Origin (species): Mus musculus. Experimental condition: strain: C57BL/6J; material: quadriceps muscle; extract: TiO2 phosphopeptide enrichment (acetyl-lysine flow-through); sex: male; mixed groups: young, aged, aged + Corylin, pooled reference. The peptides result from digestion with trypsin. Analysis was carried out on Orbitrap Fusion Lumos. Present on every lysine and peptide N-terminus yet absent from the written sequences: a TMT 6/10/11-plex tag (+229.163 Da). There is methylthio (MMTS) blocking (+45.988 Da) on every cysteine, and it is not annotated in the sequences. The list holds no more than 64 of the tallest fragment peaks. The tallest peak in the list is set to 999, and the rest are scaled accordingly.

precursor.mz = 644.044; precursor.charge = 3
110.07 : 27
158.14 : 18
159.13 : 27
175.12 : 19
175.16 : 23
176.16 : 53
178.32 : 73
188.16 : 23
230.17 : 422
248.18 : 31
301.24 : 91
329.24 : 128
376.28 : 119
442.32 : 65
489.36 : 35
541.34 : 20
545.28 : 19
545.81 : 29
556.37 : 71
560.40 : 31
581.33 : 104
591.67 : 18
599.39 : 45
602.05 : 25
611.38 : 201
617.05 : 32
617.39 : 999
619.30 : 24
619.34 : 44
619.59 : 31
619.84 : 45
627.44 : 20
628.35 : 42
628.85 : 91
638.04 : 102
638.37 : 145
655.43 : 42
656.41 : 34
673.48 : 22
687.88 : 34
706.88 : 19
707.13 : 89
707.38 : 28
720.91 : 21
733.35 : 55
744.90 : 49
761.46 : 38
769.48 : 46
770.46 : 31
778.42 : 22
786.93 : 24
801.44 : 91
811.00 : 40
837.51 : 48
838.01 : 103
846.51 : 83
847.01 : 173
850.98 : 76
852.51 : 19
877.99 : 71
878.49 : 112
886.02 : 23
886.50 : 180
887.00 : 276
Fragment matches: 376.28 y1, 619.30 y2, 733.35 y3, 545.81 y4(2+), 581.33 y5(2+), 687.88 y7(2+), 744.90 y8(2+), 801.44 y9(2+), 329.24 b1, 442.32 b2, 556.37 b3, 655.43 b4, 769.48 b5, 599.39 b7(2+), 656.41 b8(2+), 301.24 a1, 627.44 a4, 611.38 p-H3PO4(3+), 638.04 p-H2O(3+), 638.37 p-NH3(3+), 230.17 cleaved tag
Top hit: VINVNAKNY[Phospho]K
Match probability: 0.99
Formula: C76[13C]12H148N18[15N]3O24P | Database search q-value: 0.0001 | Organism: Mus musculus | Order not fixed by the main ion series: none